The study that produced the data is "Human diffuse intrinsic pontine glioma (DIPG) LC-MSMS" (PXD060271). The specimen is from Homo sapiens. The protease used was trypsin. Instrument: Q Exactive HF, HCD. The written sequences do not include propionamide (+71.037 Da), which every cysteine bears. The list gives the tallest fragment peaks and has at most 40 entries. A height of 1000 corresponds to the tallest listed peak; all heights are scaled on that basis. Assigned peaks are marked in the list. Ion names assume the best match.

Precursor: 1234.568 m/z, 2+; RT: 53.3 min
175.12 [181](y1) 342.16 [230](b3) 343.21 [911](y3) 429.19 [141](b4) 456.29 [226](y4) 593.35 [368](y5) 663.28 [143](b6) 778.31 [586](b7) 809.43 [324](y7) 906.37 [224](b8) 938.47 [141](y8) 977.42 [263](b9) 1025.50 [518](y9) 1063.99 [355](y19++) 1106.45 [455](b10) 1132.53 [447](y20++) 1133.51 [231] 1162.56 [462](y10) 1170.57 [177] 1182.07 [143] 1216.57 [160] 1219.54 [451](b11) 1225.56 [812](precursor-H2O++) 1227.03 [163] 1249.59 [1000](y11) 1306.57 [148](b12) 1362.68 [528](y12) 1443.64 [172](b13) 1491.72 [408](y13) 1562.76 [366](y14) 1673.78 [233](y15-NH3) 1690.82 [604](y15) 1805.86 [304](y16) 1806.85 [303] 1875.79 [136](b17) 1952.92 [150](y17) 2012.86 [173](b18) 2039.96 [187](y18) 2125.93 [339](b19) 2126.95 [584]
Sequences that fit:
1) FGHSSFDQAEISHSESEHLPAR (prob. 0.98)
PTMs: none
Molecular formula: C106H154N32O37
Backbone bonds with an ion: 18 of 21
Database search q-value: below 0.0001
Protein: Large subunit GTPase 1 homolog (LSG1, Q9H089)
Precursor neutral mass: 2467.121 Da